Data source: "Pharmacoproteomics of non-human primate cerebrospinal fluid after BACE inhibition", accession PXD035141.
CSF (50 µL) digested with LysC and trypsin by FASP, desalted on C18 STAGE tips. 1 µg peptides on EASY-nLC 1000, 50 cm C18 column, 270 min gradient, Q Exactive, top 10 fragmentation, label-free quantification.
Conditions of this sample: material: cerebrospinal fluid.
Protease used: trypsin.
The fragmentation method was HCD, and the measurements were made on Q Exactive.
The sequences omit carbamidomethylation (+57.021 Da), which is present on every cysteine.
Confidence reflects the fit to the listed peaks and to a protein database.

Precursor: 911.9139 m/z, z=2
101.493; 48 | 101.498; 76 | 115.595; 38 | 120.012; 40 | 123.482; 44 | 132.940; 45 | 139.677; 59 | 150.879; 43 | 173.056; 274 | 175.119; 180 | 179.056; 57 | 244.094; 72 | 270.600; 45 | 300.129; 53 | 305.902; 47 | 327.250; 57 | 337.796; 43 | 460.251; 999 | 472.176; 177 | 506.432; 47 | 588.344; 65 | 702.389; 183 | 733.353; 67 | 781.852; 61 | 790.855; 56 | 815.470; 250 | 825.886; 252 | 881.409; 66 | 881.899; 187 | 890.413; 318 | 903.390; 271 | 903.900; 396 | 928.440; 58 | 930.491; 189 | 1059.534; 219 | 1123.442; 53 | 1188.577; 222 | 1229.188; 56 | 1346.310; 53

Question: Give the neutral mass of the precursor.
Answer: Using (m/z − 1.00728) × 2, the mass is 1821.813 Da.

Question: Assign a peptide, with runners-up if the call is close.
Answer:
#1 (+43.01)-EANNYEEDLNKPTSR | probable, 90%

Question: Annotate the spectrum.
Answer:
y1+: 175.12
y4+: 460.25
y5+: 588.34
y6+: 702.39
y7+: 815.47
y8+: 930.49
y9+: 1059.53
y10+: 1188.58
y12++: 733.35
y14++: 825.89
b1+: 173.06
b2+: 244.09
b4+: 472.18
y13-NH3++: 781.85
prec-NH3++: 903.39
int(ANN): 300.13
prec-NH3++ M+1: 903.90

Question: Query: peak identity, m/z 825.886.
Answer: Assignment for m/z 825.886: y14++, i.e. the last 14 residues (ANNYEEDLNKPTSR), charge 2+.

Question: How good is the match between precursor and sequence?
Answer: A theoretical m/z of 911.9137 puts the error at +0.2 ppm.

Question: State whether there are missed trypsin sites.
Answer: No site was missed.